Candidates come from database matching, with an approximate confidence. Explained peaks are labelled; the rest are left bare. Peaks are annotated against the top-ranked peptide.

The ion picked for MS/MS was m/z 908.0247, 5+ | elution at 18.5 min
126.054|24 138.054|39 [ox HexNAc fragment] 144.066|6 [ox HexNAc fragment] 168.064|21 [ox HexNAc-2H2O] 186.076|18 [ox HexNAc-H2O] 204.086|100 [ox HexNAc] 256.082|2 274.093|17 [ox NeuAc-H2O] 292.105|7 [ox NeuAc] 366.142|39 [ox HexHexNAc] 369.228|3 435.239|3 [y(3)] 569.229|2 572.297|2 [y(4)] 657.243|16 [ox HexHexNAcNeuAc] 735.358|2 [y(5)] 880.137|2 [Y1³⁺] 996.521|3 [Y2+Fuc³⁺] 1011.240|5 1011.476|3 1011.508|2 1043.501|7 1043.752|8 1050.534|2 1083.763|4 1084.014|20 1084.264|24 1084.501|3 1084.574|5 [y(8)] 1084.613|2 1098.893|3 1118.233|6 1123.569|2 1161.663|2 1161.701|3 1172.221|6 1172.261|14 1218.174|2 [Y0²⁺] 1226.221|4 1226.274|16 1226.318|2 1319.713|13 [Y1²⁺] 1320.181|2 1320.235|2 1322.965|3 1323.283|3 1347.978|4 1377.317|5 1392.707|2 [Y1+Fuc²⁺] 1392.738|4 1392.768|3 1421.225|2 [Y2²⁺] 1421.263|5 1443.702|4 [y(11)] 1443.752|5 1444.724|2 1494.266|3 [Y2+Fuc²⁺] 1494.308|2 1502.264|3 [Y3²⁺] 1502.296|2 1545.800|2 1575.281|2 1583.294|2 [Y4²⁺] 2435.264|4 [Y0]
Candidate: VVLVNTTHKPFDIHVYHPYR carrying about 2101 Da of N-glycan of unsettled composition
Assignment confidence: probable, 90%
Other contenders: none
Observed mass: 4535.087 Da

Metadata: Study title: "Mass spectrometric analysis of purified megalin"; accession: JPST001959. Source organism: Rattus rattus. Megalin was purified from rat tissue and analysed by mass spectrometry to identify co-purified proteins that may be endogenous ligands. The study consists of a single run of the purified megalin preparation. Sample conditions: extract: purified megalin with co-purified proteins. Proteins were proteolysed with trypsin. The data come from TripleTOF 5600.